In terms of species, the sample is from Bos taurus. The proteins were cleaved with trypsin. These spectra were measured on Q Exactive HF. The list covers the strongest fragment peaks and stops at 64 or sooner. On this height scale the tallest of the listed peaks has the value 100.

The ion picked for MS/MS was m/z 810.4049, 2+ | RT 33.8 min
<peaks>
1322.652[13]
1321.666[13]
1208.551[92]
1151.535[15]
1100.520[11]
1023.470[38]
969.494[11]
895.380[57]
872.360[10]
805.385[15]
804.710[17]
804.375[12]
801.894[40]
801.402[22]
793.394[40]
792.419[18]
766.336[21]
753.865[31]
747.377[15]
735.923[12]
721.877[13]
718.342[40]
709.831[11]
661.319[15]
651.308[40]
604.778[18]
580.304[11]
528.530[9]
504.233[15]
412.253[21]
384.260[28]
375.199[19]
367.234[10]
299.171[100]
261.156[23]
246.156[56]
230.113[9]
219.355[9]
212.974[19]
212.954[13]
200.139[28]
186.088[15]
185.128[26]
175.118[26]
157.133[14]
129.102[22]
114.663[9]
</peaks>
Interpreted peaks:
157.133	a2
175.118	y1
185.128	b2
186.088	AN internal
246.156	y2
299.171	b3
375.199	y3
384.260	a4
412.253	b4
504.233	y4
580.304	b6-NH3
604.778	y10++
651.308	y5
661.319	y11++
709.831	y12-NH3++
718.342	y12++
753.865	y13++
766.336	y6
801.402	precursor-H2O++
801.894	precursor-NH3++
895.380	y7
969.494	b9
1023.470	y8
1151.535	y9
1208.551	y10
Top candidate: LANIGQKEDFEEAR - 0.99
Mods: none
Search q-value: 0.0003
Source protein: Argininosuccinate synthase (ASS1, P14568)
Location: 35-48
Taxon: Bos taurus
Precursor neutral mass: 1618.795 Da
Cleavage: one end was not made by the enzyme
Order not fixed by the main ion series: none